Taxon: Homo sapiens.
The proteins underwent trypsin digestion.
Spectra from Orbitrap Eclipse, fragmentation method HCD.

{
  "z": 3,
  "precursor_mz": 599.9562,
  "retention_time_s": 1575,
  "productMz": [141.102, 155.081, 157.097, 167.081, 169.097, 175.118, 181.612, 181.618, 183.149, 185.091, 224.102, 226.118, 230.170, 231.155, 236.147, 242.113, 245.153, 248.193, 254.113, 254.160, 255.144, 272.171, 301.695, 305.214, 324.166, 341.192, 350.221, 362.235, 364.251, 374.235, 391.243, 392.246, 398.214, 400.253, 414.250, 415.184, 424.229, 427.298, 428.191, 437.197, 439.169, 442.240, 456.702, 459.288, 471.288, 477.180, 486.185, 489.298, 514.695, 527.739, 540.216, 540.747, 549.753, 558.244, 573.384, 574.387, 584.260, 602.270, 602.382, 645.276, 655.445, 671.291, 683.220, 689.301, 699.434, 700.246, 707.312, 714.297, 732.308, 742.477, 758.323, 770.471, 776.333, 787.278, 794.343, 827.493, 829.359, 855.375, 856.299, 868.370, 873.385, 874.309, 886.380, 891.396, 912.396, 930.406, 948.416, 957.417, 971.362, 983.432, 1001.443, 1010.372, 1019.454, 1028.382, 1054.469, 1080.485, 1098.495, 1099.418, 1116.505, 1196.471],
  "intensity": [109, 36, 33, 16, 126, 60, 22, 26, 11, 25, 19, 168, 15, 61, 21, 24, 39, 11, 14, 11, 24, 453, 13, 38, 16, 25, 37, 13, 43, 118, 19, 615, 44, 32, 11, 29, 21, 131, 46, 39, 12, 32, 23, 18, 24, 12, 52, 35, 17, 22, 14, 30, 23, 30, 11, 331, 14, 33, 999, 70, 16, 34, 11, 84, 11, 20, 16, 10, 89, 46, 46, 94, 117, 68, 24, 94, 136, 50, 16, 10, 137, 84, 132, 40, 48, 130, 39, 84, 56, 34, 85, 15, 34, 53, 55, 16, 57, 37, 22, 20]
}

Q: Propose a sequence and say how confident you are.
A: [TMTpro]-SPLPAGPSSC[Carbamidomethyl]TS[Phospho]PR
Probability correct: 99%

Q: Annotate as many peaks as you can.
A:
- 175.12: y1 +R
- 272.17: y2 +P
- 439.17: y3 +S[Phospho]
- 540.22: y4 +T
- 700.25: y5 +C[Carbamidomethyl]
- 787.28: y6 +S
- 874.31: y7 +S
- 971.36: y8 +P
- 486.19: y8++
- 1028.38: y9 +G
- 514.70: y9++
- 1099.42: y10 +A
- 1196.47: y11 +P
- 392.25: b1 +[TMTpro]-S
- 489.30: b2 +P
- 602.38: b3 +L
- 699.43: b4 +P
- 770.47: b5 +A
- 827.49: b6 +G
- 254.16: y2-H2O
- 255.14: y2-NH3
- 341.19: y3-H3PO4
- 442.24: y4-H3PO4
- 602.27: y5-H3PO4
- 683.22: y5-NH3
- 689.30: y6-H3PO4
- 776.33: y7-H3PO4
- 856.30: y7-H2O
- 873.39: y8-H3PO4
- 437.20: y8-H3PO4++
- 477.18: y8-H2O++
- 930.41: y9-H3PO4
- 1010.37: y9-H2O
- 1001.44: y10-H3PO4
- 1098.50: y11-H3PO4
- 549.75: y11-H3PO4++
- 471.29: b2-H2O
- 364.25: a1
- 574.39: a3
- 742.48: a5
- 141.10: int(PA-CO)
- 155.08: int(GP)
- 157.10: int(PS-CO)
- 167.08: int(PS-H2O)
- 169.10: int(PA)
- 185.09: int(PS)
- 224.10: int(GPS-H2O)
- 226.12: int(PAG)
- 242.11: int(GPS)
- 305.21: whole tag

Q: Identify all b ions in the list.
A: b1, b2, b3, b4, b5 and b6.

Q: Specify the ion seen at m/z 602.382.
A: The m/z 602.382 peak is b3, meaning the first 3 residues (SPL), charge 1+.

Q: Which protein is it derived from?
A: Isoform 2 of Synaptopodin (SYNPO, Q8N3V7-2), residues 826 to 839.

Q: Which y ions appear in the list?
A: y1, y2, y3, y4, y5, y6, y7, y8, y9, y10 and y11.